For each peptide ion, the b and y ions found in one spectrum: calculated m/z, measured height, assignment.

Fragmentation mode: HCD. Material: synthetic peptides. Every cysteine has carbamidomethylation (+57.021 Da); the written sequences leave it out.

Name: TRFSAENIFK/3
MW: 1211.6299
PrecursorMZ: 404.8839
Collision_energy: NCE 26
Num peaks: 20
147.113 363 y1
204.136 21 y3^2
246.632 70 b4^2
258.156 215 b2
261.158 47 y4^2
282.150 50 b5^2
294.181 789 y2
346.672 34 b6^2
405.224 483 b3
407.265 227 y3
460.235 38 b8^2
492.257 733 b4
521.308 648 y4
556.298 61 y9^2
563.294 999 b5
650.351 410 y5
692.336 355 b6
721.388 166 y6
806.379 314 b7
919.463 36 b8

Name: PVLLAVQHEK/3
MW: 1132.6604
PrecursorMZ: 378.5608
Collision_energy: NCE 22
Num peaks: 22
147.113 67 y1
197.128 336 b2
207.111 28 y3^2
271.140 63 y4^2
276.155 79 y2
310.213 198 b3
320.674 139 y5^2
356.193 128 y6^2
412.735 300 y7^2
413.214 292 y3
423.297 211 b4
429.763 48 b8^2
469.277 999 y8^2
494.334 508 b5
518.811 440 y9^2
541.273 361 y4
593.402 70 b6
640.341 181 y5
711.378 369 y6
721.461 12 b7
824.462 132 y7
937.547 8 y8

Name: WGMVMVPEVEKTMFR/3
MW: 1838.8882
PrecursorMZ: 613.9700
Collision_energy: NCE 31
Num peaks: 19
175.119 83 y1
244.108 307 b2
341.689 27 y5^2
375.149 146 b3
453.228 28 y3
520.266 26 y8^2
554.276 194 y4
568.792 999 y9^2
618.326 310 y10^2
682.370 120 y5
683.846 207 y11^2
733.381 176 y12^2
798.901 107 y13^2
811.413 140 y6
827.412 150 y14^2
910.482 91 y7
1039.524 41 y8
1136.577 799 y9
1235.645 44 y10

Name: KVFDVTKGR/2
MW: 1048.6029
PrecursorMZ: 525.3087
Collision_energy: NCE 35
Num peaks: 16
175.119 467 y1
228.171 116 b2
231.145 73 y4^2
232.140 34 y2
338.193 21 y6^2
360.235 42 y3
375.239 53 b3
411.727 186 y7^2
461.283 175 y4
490.266 54 b4
560.352 299 y5
675.378 283 y6
818.477 46 b7
822.447 999 y7
875.499 24 b8
921.515 378 y8

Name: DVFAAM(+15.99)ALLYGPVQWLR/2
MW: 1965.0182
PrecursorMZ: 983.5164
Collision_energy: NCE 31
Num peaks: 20
175.119 115 y1
215.103 112 b2
288.203 69 y2
362.171 183 b3
433.208 127 b4
474.282 97 y3
504.245 146 b5
602.341 73 y4
651.281 87 b6
722.318 162 b7
798.462 283 y6
835.402 124 b8
855.484 999 y7
948.486 23 b9
1018.547 773 y8
1131.631 540 y9
1244.715 243 y10
1315.752 185 y11
1462.787 25 y12
1533.825 23 y13

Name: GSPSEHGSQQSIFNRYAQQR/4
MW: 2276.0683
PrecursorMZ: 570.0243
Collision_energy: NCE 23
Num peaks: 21
145.061 126 b2
434.183 15 b9^2
468.244 13 y7^2
470.913 9 y11^3
498.212 14 b10^2
513.599 3 y12^3
541.778 116 y8^2
561.617 4 y14^3
595.247 5 b6
598.320 61 y9^2
607.303 19 y15^3
641.836 171 y10^2
650.317 24 y16^3
679.328 98 y17^3
705.865 90 y11^2
711.679 999 y18^3
769.895 16 y12^2
813.411 10 y13^2
841.922 21 y14^2
867.359 5 b9
910.451 11 y15^2

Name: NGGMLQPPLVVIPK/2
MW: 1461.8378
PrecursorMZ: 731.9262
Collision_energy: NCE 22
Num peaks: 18
147.113 5 y1
172.072 11 b2
229.093 103 b3
244.166 135 y2
357.250 70 y3
360.134 175 b4
456.318 17 y4
473.218 151 b5
555.386 8 y5
601.276 370 b6
617.883 9 y11^2
765.523 24 y7
862.576 999 y8
990.635 207 y9
1007.534 10 b10
1103.719 150 y10
1106.603 32 b11
1219.687 84 b12

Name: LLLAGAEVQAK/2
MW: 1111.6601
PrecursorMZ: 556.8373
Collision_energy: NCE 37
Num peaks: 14
147.113 52 y1
218.150 83 y2
227.175 999 b2
323.182 10 y6^2
340.259 129 b3
346.208 268 y3
411.297 11 b4
445.277 218 y4
574.320 114 y5
645.357 87 y6
702.378 625 y7
773.415 612 y8
886.499 417 y9
999.583 40 y10